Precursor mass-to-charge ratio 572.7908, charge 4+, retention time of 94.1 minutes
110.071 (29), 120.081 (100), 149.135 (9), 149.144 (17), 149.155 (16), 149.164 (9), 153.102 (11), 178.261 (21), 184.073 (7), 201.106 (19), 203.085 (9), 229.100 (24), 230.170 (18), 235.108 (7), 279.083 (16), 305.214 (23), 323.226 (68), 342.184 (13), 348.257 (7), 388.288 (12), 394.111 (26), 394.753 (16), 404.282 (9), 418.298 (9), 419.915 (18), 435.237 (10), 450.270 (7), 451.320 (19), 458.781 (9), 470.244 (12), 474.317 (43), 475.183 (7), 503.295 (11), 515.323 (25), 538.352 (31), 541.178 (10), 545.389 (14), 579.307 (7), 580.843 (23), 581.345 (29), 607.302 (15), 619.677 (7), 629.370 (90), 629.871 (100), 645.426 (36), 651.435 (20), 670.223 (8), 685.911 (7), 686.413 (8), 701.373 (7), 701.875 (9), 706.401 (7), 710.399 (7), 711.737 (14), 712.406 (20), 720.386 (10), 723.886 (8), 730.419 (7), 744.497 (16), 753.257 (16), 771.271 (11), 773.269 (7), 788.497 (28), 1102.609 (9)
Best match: M[Oxidation]MDFETFLPMLQHISK[TMTpro] (confidence 0.60) / MM[Oxidation]DFETFLPMLQHISK[TMTpro] (confidence 0.40)
Protein: Myosin light chain 3 (Myl3, P09542)
Species: Mus musculus
Fragment ions, assuming the first: y8^2+ isotope (629.871) | immonium F (120.081) | y8^2+ (629.370) | y2 (538.352) | immonium H (110.071) | y7^2+ isotope (581.345) | y4 (788.497) | b3 (394.111) | y6^2+ (515.323) | int(PM) (229.100) | y7^2+ (580.843) | tag ion (305.214) | y3 (651.435) | int(PM-CO) (201.106) | y1 (451.320) | y8^3+ (419.915) | b2 (279.083) | y4^2+ (394.753) | b6-H2O (753.257) | int(PMLQH) (607.302) | int(LPM) (342.184) | int(PMLQ) (470.244) | b6 (771.271) | int(PMLQHI) (720.386) | b4 (541.178) | y5^2+ (458.781) | y9^2+ isotope (686.413) | b5 (670.223) | y9^2+ (685.911) | y5-NH3^2+ (450.270)

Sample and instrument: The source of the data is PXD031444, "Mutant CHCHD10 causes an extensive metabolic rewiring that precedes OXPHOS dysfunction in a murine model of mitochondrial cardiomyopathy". The origin of the sample is Mus musculus. Protease used: trypsin. Tandem mass spectra were obtained on Orbitrap Fusion Lumos by means of HCD fragmentation.